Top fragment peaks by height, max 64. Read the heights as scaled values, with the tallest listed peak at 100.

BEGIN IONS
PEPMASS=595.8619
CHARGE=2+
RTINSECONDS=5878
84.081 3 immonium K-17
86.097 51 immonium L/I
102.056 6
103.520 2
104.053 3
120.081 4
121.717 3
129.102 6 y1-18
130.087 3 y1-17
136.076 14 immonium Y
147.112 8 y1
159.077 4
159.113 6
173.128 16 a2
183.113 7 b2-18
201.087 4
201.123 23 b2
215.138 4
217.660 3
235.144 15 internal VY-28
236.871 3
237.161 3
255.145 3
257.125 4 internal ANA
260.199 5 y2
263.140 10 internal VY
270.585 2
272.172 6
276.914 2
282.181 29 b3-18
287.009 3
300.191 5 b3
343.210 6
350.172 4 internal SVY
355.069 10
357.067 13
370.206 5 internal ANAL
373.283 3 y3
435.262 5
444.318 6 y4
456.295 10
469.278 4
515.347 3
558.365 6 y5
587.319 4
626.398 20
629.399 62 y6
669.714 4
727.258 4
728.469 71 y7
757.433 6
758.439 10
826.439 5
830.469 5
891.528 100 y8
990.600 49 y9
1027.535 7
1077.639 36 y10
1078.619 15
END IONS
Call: ISVYVANALLK 0.99
Modifications: none; Elemental formula: C56H95N13O15; Precursor mass error: +1.8 ppm; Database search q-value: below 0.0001; Order not fixed by the main ion series: none

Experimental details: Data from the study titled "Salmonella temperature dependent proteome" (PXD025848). The specimen is from Salmonella enterica subsp. enterica serovar Typhimurium str. 14028S. Experimental condition: strain: 14028s (NCTC 12023); genotype: wild type; material: whole cell lysate; treatment: growth temperature 20 °C; medium: LB medium. Protein cleavage by trypsin. The instrument in this experiment was Q Exactive.